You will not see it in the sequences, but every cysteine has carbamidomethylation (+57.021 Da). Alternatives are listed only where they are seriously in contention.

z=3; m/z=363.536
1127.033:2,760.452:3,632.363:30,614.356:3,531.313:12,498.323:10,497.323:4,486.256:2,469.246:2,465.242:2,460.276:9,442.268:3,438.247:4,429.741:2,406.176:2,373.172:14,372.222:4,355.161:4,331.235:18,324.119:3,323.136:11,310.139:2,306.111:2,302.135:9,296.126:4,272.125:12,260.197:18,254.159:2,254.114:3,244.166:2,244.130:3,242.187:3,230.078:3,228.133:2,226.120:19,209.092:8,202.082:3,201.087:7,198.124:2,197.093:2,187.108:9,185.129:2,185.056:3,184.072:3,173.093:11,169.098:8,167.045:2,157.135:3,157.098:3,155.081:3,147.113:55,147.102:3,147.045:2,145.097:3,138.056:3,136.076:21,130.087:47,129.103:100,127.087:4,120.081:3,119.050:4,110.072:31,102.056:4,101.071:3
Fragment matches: 147.11 [y1 +K] | 260.20 [y2 +L] | 331.24 [y3 +A] | 460.28 [y4 +E] | 531.31 [y5 +A] | 632.36 [y6 +T] | 760.45 [y7 +K] | 254.16 [y7^3+] | 438.25 [y8^2+ +D] | 129.10 [y1-18] | 130.09 [y1-17] | 242.19 [y2-18] | 442.27 [y4-18] | 614.36 [y6-18] | 372.22 [y7-17^2+] | 486.26 [y9-18^2+] | 197.09 [b2-17] | 254.11 [internal AEA-18] | 272.13 [internal AEA] | 302.14 [internal TAE] | 373.17 [internal TAEA] | 102.06 [E immonium]
Best candidate: VNDKTAEALK
Est. probability: 0.99
Mods: none | Molecular formula: C46H81N13O17 | Calculated mass: 1087.5873 Da | Backbone bonds with an ion: 8 of 9 | Stretches of unproven order: V1-N2

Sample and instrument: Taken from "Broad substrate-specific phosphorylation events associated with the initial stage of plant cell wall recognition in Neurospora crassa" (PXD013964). The analysed material came from Neurospora crassa. Experimental condition: strain: FGSC 2489; genotype: wild type; medium: Vogel's salts, pre-grown on 2% sucrose; treatment: D-xylose; dose: 2 mM; time: 2 minute. The proteins were cleaved with trypsin. These spectra were measured on Q Exactive.